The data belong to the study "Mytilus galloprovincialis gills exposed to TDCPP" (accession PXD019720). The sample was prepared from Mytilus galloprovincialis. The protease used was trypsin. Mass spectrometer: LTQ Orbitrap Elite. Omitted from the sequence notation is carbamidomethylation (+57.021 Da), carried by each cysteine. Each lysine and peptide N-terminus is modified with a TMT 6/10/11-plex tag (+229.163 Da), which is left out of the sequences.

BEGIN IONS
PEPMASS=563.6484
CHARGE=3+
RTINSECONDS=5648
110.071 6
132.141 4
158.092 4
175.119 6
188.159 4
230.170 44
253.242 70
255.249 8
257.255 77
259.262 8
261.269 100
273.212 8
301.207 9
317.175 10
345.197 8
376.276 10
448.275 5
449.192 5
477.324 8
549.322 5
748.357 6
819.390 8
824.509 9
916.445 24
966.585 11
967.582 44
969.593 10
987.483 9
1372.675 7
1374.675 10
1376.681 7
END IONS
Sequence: DKAPAWLGCGR
Estimated confidence: probable
Calculated monoisotopic mass: 1687.9234 Da
Matched intensity: 21%
Backbone bonds with an ion: 7 of 10
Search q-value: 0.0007
Order not shown by the fragments: W6-L7, G8-G10
Matched peaks: 158.092: y1-NH3 | 175.119: y1 | 230.170: whole tag | 345.197: b1 | 449.192: y4 | 748.357: y6 | 819.390: y7 | 916.445: y8 | 987.483: y9